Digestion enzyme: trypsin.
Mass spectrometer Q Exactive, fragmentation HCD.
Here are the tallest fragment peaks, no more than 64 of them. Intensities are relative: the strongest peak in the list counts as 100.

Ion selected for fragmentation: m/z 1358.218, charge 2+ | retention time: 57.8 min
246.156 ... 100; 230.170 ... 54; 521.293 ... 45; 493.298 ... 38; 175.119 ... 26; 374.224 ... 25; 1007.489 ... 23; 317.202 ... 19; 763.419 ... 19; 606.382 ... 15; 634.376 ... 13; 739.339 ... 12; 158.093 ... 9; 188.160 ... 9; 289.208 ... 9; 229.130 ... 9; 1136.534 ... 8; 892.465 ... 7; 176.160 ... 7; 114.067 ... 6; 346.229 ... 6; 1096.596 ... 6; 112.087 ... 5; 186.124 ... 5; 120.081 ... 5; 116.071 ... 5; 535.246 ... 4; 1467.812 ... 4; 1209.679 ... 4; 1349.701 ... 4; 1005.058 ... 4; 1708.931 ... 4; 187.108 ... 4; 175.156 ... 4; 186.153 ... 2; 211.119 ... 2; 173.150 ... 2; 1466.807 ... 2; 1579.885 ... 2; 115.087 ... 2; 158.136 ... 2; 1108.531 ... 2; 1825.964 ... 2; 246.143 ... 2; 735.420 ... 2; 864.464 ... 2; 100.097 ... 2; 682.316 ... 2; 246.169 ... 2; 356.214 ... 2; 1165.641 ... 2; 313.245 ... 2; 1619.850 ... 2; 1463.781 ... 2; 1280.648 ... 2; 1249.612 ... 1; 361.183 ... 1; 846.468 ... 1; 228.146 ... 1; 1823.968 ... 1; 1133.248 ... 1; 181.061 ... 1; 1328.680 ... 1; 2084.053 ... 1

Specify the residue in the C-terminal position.
The residue is arginine (R).

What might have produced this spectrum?
(+229.16)-SGFIEEDELGSILK(+229.16)GFSSDAR (confidence 0.99)

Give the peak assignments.
175.12 -> y1; 246.16 -> y2; 361.18 -> y3; 535.25 -> y5; 682.32 -> y6; 739.34 -> y7; 1096.60 -> y8; 1209.68 -> y9; 1466.81 -> y12; 1708.93 -> y14; 1823.97 -> y15; 317.20 -> b1; 374.22 -> b2; 521.29 -> b3; 634.38 -> b4; 763.42 -> b5; 892.47 -> b6; 1007.49 -> b7; 1136.53 -> b8; 1249.61 -> b9; 1619.85 -> b13; 158.09 -> y1-NH3; 228.15 -> y2-H2O; 229.13 -> y2-NH3; 846.47 -> y14-NH3 2+; 356.21 -> b2-H2O; 289.21 -> a1; 346.23 -> a2; 493.30 -> a3; 606.38 -> a4; 735.42 -> a5; 864.46 -> a6; 1108.53 -> a8; 1349.70 -> precursor-NH3 2+; 112.09 -> imm(R-NH3); 120.08 -> imm(F); 230.17 -> cleaved tag